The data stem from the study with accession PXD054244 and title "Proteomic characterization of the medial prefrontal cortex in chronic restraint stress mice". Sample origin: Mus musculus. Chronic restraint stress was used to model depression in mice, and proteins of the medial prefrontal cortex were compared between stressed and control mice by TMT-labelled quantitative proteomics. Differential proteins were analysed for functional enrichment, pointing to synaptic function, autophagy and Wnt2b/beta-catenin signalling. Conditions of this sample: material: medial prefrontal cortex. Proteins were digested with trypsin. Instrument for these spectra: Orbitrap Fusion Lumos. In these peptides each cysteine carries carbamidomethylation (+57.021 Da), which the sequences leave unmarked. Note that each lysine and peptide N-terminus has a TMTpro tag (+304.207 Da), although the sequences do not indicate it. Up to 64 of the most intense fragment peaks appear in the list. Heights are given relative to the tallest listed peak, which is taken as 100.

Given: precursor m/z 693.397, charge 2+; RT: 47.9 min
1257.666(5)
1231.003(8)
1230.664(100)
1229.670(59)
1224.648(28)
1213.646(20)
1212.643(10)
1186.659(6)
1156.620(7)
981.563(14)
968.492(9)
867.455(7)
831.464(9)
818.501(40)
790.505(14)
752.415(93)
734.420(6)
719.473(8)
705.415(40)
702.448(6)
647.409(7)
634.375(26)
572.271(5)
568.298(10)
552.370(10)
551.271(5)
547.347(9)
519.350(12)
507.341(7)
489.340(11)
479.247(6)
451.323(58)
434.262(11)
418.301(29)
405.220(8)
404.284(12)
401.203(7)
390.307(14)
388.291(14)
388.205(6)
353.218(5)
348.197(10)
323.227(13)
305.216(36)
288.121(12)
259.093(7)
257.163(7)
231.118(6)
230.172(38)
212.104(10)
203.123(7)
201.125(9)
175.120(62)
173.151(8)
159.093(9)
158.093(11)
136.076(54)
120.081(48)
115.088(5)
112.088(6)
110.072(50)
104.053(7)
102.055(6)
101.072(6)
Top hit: LTDALYMVR
Estimated confidence: high
Other candidates: none in contention
Theoretical neutral mass: 1384.7709 Da
Backbone bonds with an ion: 7 of 8
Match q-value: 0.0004
Neutral mass: 1384.779 Da
Order not fixed by the main ion series: M7-V8
Peak assignments:
1257.666(5) unknown
1231.003(8) unknown
1230.664(100) unknown
1229.670(59) unknown
1224.648(28) unknown
1213.646(20) unknown
1212.643(10) unknown
1186.659(6) unknown
1156.620(7) unknown
981.563(14) b6
968.492(9) y8
867.455(7) unknown
831.464(9) unknown
818.501(40) b5
790.505(14) a5
752.415(93) y6
734.420(6) unknown
719.473(8) unknown
705.415(40) b4
702.448(6) unknown
647.409(7) unknown
634.375(26) b3
572.271(5) unknown
568.298(10) y4
552.370(10) unknown
551.271(5) y4-NH3
547.347(9) unknown
519.350(12) b2
507.341(7) unknown
489.340(11) unknown
479.247(6) unknown
451.323(58) unknown
434.262(11) unknown
418.301(29) b1
405.220(8) unknown
404.284(12) unknown
401.203(7) internal TDAL
390.307(14) a1
388.291(14) unknown
388.205(6) y3-NH3
353.218(5) unknown
348.197(10) unknown
323.227(13) unknown
305.216(36) intact tag
288.121(12) internal TDA
259.093(7) unknown
257.163(7) y2-NH3
231.118(6) unknown
230.172(38) unknown
212.104(10) unknown
203.123(7) unknown
201.125(9) unknown
175.120(62) y1
173.151(8) unknown
159.093(9) unknown
158.093(11) y1-NH3
136.076(54) Imm-Y
120.081(48) unknown
115.088(5) unknown
112.088(6) Imm-R-NH3
110.072(50) unknown
104.053(7) Imm-M
102.055(6) unknown
101.072(6) unknown